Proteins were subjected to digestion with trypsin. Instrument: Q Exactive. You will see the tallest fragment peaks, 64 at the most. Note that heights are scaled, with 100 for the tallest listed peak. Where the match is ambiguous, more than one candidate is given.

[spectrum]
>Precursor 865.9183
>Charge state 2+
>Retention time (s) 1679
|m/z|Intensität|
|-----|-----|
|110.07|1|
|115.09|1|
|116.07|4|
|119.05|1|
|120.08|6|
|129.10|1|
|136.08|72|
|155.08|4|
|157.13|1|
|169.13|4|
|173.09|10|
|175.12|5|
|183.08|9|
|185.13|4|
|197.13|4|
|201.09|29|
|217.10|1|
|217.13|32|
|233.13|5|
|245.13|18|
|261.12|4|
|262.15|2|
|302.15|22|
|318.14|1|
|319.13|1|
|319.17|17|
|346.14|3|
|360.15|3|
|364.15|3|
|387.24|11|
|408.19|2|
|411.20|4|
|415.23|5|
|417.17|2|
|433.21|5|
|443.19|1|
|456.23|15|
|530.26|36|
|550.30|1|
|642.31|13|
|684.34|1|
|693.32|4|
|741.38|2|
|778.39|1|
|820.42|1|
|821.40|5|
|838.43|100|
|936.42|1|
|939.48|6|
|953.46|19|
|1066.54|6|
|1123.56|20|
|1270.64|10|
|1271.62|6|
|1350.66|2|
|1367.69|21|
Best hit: unassigned